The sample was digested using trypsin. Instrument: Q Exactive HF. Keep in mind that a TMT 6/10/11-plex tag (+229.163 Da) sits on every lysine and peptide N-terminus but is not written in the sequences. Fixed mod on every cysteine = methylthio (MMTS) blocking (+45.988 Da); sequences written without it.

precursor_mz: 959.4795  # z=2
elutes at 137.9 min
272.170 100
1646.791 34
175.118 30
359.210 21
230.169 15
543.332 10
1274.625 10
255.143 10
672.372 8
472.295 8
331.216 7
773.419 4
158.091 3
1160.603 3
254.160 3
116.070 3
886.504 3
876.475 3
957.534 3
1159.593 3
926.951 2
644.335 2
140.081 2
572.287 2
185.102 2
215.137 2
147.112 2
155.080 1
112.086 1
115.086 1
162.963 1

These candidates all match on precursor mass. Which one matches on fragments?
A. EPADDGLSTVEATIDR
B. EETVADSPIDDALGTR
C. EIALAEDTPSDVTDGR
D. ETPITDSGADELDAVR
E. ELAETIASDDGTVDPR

E, namely ELAETIASDDGTVDPR. Per candidate, the matched b and y ions number 2 for A, 2 for B, 4 for C, 2 for D and 13 for E.

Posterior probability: 0.99
Fragment annotation: 272.170 = y2, 1646.791 = b14, 175.118 = y1, 359.210 = b1, 230.169 = intact tag, 543.332 = b3, 1274.625 = b10, 255.143 = y2-NH3, 672.372 = b4, 472.295 = b2, 331.216 = a1, 773.419 = b5, 158.091 = y1-NH3, 1160.603 = b9 13C, 254.160 = y2-H2O, 886.504 = b6, 957.534 = b7, 1159.593 = b9, 644.335 = y6, 215.137 = int TI, 112.086 = Imm-R-NH3